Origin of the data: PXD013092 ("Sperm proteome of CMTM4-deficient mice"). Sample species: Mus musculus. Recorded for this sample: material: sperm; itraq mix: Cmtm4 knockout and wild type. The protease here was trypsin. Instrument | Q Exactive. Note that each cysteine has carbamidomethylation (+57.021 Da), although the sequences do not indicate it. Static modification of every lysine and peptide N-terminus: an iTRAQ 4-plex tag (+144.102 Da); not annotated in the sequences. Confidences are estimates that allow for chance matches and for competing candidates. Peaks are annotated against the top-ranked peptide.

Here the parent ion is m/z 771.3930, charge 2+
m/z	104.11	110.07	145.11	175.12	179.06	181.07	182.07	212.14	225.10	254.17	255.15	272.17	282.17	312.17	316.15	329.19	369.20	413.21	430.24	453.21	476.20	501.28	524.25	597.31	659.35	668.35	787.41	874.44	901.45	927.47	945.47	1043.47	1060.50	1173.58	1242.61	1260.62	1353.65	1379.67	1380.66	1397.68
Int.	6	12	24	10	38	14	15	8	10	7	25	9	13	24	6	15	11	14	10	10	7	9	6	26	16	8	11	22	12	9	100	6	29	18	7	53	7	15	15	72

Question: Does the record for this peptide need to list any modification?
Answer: None.

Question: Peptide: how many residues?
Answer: Number of residues: 14.

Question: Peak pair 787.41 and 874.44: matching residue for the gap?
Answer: The two peaks differ by 87.03; this matches serine (S), residue mass 87.03.

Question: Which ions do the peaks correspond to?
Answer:
imm H: 110.07
cleaved tag: 145.11
y1: 175.12
a1: 254.17
y2-17: 255.15
y2: 272.17
b1: 282.17
y3-17: 312.17
SLD internal: 316.15
y3: 329.19
b2: 369.20
y4-17: 413.21
y4: 430.24
y5: 501.28
b4: 597.31
y7: 659.35
b5: 668.35
y8: 787.41
y9: 874.44
y10-18: 927.47
y10: 945.47
y11-17: 1043.47
y11: 1060.50
y12: 1173.58
y13-18: 1242.61
y13: 1260.62

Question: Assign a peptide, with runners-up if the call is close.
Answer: HSLDASQGTATGPR [99%]

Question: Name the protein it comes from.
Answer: Pyruvate dehydrogenase protein X component, mitochondrial (Pdhx, Q8BKZ9), residues 195 to 208.

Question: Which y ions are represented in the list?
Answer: y1, y2, y3, y4, y5, y7, y8, y9, y10, y11, y12 and y13.

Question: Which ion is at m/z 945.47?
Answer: m/z 945.47 = y10; the last 10 residues (ASQGTATGPR), charge 1+.